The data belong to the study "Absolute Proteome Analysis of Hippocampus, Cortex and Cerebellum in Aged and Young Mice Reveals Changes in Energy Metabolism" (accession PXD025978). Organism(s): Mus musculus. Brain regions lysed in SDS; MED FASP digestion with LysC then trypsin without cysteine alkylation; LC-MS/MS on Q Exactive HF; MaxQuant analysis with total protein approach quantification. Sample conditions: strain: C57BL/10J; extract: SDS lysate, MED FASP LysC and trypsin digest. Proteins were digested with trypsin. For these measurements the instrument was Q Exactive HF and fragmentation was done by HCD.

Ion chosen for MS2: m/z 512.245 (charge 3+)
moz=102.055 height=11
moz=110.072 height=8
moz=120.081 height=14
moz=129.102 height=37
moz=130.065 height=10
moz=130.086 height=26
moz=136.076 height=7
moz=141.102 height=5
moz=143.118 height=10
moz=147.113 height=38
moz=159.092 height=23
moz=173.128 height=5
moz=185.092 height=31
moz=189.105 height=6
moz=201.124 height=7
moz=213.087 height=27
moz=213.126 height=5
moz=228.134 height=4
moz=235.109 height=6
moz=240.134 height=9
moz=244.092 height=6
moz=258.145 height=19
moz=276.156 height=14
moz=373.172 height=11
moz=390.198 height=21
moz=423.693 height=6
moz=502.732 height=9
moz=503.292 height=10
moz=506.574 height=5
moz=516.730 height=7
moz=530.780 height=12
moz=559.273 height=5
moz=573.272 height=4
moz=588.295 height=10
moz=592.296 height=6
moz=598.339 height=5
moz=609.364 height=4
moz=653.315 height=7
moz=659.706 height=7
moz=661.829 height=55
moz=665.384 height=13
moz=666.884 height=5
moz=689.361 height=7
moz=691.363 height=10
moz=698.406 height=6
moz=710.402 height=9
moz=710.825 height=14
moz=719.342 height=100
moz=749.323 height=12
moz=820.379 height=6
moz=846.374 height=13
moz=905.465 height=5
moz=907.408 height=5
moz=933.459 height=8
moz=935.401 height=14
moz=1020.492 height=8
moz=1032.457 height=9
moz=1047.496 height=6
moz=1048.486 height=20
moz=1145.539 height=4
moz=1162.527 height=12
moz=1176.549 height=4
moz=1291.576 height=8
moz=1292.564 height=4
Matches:
  PDFDRSQWLNEK (probable, 90%)
Molecular formula: C68H99N19O22
Calculated mass: 1533.7212 Da
Explained intensity: 66%
Cleavages seen: 9 of 11
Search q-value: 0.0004
Specificity: one end was not made by the enzyme
Peak identities: y1 +K at 147.113, y2 +E at 276.156, y3 +N at 390.198, y5 +WL at 689.361, y8 2+ +RSQ at 530.780, y9 2+ +D at 588.295, y10 2+ +F at 661.829, y11 2+ +D at 719.342, b2 +PD at 213.087, b7 at 846.374, b7 2+ at 423.693, b8 +W at 1032.457, b8 2+ at 516.730, b9 +L at 1145.539, b9 2+ at 573.272, y1-H2O at 129.102, y1-NH3 at 130.086, y2-H2O at 258.145, y3-NH3 at 373.172, y10-NH3 2+ at 653.315, y11-NH3 2+ at 710.825, a2 at 185.092, precursor-NH3 3+ at 506.574, int. LN at 228.134, int. NE at 244.092, imm(E) at 102.055, imm(F) at 120.081, imm(W) at 159.092